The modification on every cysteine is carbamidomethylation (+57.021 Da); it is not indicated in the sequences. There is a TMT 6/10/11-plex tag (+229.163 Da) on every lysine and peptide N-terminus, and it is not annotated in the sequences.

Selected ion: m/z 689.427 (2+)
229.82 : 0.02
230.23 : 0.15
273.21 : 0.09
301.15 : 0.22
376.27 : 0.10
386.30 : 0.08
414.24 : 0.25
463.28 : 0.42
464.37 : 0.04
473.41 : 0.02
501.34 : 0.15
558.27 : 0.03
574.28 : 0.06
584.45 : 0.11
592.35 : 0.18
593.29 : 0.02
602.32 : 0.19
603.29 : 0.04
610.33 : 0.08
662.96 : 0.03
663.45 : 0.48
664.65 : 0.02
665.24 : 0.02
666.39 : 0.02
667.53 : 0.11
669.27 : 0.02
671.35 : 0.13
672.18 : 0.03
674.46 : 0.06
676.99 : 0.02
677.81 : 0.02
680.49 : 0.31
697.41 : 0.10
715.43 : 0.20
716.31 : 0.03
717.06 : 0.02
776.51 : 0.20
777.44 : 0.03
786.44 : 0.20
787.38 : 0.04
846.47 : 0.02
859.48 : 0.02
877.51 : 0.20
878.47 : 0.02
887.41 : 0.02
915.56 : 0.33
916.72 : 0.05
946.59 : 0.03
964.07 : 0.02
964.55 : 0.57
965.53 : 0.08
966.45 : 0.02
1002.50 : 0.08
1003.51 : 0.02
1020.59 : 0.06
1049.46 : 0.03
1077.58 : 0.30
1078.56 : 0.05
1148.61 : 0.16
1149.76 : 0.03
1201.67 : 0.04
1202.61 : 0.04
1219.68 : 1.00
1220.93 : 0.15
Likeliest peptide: AISTIAESK, probability 0.99
Modifications: only the fixed ones
Chemical formula: C55[13C]8H110N12[15N]2O19
Theoretical neutral mass: 1376.8281 Da
Intensity explained: 69%
Backbone bonds with an ion: 8 of 8
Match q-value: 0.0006
Order taken from the database: none
Fragment matches:
ion	m/z
a1	273.21
b1	301.15
y1	376.27
a2	386.30
b2	414.24
y2	463.28
y2 isotope	464.37
a3	473.41
b3	501.34
b4-H2O	584.45
y3	592.35
y3 isotope	593.29
b4	602.32
b4 isotope	603.29
y4	663.45
y4 isotope	664.65
prec-H2O++	680.49
b5-H2O	697.41
b5	715.43
b5 isotope	716.31
y5	776.51
y5 isotope	777.44
b6	786.44
b6 isotope	787.38
y6-H2O	859.48
y6	877.51
y6 isotope	878.47
b7	915.56
b7 isotope	916.72
y7-H2O	946.59
y7	964.55
y7 isotope	965.53
b8	1002.50
b8 isotope	1003.51
y8	1077.58
y8 isotope	1078.56

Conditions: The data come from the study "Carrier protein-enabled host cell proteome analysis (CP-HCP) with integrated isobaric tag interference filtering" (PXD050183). The sample is from Escherichia coli. The sample: strain: DH5-alpha; material: cell lysate digest; medium: LB broth. Proteins were digested with trypsin. Recorded with CID fragmentation (instrument: Orbitrap Fusion). Fragment tolerance: 0.5 m/z.